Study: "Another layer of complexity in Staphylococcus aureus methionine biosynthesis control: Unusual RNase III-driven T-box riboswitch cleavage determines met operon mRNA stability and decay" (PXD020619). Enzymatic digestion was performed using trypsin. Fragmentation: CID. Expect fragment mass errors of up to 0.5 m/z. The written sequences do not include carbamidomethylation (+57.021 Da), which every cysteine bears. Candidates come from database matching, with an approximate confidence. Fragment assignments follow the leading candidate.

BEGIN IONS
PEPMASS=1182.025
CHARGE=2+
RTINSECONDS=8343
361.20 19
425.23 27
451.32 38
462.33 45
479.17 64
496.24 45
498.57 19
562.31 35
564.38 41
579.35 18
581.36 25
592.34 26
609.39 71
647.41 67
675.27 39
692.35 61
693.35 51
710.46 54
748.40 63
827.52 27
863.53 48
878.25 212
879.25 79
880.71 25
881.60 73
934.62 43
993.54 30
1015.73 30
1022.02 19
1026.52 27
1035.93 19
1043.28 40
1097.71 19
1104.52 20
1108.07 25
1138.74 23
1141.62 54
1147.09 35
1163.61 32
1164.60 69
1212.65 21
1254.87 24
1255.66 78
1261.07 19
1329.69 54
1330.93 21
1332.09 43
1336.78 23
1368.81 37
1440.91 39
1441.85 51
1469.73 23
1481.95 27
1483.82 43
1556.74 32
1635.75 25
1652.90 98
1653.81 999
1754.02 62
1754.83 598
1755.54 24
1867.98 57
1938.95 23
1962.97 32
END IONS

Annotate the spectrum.
647.41: y5, 748.40: y6 +T, 863.53: y7 +D, 1026.52: y8 +Y, 1141.62: y9 +D, 1255.66: y10 +N, 1441.85: y11 +W, 1556.74: y12 +D, 1653.81: y13 +P, 827.52: y13^2, 1754.83: y14 +T, 878.25: y14^2, 1867.98: y15 +I, 934.62: y15^2, 1938.95: y16 +A, 425.23: b3 +YNF, 496.24: b4 +A, 609.39: b5 +I, 710.46: b6 +T, 1962.97: b16, 1635.75: y13-18, 479.17: b4-17, 592.34: b5-17, 692.35: b6-18, 1483.82: b12-17, 581.36: a5

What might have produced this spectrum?
1. YNFAITPDWNDYDTFVDMK[Label:13C(6)15N(2)] (almost certain, 99%)